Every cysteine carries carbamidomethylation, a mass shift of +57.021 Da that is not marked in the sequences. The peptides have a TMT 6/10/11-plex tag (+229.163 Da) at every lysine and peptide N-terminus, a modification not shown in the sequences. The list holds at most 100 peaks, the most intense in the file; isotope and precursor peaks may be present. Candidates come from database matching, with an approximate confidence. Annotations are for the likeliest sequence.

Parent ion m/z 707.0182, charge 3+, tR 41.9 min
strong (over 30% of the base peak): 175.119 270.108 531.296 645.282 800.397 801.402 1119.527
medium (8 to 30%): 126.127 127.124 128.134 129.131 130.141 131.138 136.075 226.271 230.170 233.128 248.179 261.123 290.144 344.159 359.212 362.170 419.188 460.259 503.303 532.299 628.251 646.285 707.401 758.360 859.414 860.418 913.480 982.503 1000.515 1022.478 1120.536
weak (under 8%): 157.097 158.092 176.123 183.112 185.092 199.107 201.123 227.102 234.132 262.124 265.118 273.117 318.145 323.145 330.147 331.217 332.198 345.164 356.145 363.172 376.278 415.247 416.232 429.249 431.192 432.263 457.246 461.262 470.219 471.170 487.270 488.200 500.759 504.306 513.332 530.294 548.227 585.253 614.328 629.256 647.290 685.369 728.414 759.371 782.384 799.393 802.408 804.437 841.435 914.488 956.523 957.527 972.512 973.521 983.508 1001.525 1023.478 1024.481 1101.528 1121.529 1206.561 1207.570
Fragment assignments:
175.119 → y1
290.144 → y2
419.188 → y3
548.227 → y4
645.282 → y5
323.145 → y5++
758.360 → y6
859.414 → y7
1022.478 → y8
1119.527 → y9
1206.561 → y10
359.212 → b1
460.259 → b2
531.296 → b3
685.369 → b5
800.397 → b6
913.480 → b7
1000.515 → b8
158.092 → y1-NH3
273.117 → y2-NH3
628.251 → y5-NH3
1101.528 → y9-H2O
782.384 → b6-H2O
982.503 → b8-H2O
331.217 → a1
432.263 → a2
503.303 → a3
972.512 → a8
157.097 → internal-SP-CO
183.112 → internal-IS-H2O
185.092 → internal-SP
199.107 → internal-PE-CO
201.123 → internal-IS
227.102 → internal-PE
233.128 → internal-PY-CO
261.123 → internal-PY
265.118 → internal-YT
270.108 → internal-PGD
344.159 → internal-PYT-H2O
356.145 → internal-PEE
362.170 → internal-PYT
471.170 → internal-PEED
136.075 → Y immonium
230.170 → whole tag
126.127 → reporter ion
127.124 → reporter ion
128.134 → reporter ion
129.131 → reporter ion
130.141 → reporter ion
131.138 → reporter ion
176.123 → y1 isotope
234.132 → internal-PY-CO isotope
262.124 → internal-PY isotope
345.164 → internal-PYT-H2O isotope
363.172 → internal-PYT isotope
461.262 → b2 isotope
504.306 → a3 isotope
532.299 → b3 isotope
629.256 → y5-NH3 isotope
646.285 → y5 isotope
647.290 → y5 2nd isotope
801.402 → b6 isotope
802.408 → b6 2nd isotope
860.418 → y7 isotope
914.488 → b7 isotope
973.521 → a8 isotope
983.508 → b8-H2O isotope
1001.525 → b8 isotope
1023.478 → y8 isotope
1024.481 → y8 2nd isotope
1120.536 → y9 isotope
1207.570 → y10 isotope
Top candidate: ETAPGDISPYTIPEEDR
Confidence in the match: 0.99
Molecular formula: C89[13C]4H144N21[15N]O34; Calculated monoisotopic mass: 2118.0320 Da; Intensity explained: 89%; Bonds covered: 15 of 16; Precursor neutral mass: 2118.033 Da

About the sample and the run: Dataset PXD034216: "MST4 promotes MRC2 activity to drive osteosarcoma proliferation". The sample is from Homo sapiens. Recorded for this sample: strain: SaOS-2; material: osteosarcoma cells; tmt mix: MST4 overexpression and empty vector control, three replicates each. enzyme=trypsin. The mass spectrometer used was Orbitrap Fusion, with HCD as the fragmentation method.